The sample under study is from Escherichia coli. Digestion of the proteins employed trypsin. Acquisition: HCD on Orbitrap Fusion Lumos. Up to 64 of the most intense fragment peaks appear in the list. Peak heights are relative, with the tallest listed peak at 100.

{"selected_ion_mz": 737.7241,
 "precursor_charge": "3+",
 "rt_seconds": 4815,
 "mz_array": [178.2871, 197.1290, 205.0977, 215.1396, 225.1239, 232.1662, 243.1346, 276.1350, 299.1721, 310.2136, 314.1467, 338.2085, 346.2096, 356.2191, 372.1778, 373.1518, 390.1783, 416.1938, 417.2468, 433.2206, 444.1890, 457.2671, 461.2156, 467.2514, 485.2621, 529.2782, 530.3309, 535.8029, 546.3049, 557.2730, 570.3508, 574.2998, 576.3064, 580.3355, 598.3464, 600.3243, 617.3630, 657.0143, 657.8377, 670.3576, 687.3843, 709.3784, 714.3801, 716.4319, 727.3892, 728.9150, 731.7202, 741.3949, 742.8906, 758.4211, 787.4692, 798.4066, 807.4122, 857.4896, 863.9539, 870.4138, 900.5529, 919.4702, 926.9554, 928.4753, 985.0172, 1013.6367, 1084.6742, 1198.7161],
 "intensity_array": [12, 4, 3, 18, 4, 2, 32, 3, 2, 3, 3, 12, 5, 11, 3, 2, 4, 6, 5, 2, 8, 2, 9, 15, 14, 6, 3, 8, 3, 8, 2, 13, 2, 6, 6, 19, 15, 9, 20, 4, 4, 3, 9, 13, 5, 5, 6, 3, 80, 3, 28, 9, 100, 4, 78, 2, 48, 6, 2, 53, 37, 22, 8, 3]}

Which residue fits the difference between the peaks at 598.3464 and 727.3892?
They sit 129.0428 apart, and that matches glutamate (E) (residue mass 129.0426).

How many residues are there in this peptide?
19 residues.

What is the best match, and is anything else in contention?
- ELLEIEGLDEPTVEALRER (confidence 99%)

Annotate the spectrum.
535.8029 (y(9)++); 600.3243 (y(10)++); 657.8377 (y(11)++); 714.3801 (y(12)++); 742.8906 (y(13)++); 807.4122 (y(14)++); 863.9539 (y(15)++); 928.4753 (y(16)++); 985.0172 (y(17)++); 657.0143 (y(17)+++); 243.1346 (b(2)+); 356.2191 (b(3)+); 485.2621 (b(4)+); 598.3464 (b(5)+); 727.3892 (b(6)+); 798.4066 (y(14)-H2O++); 919.4702 (y(16)-H2O++); 225.1239 (b(2)-H2O+); 338.2085 (b(3)-H2O+); 467.2514 (b(4)-H2O+); 580.3355 (b(5)-H2O+); 709.3784 (b(6)-H2O+); 215.1396 (a(2)+); 457.2671 (a(4)+); 570.3508 (a(5)+); 731.7202 (precursor-H2O+++); 372.1778 (int. EIE)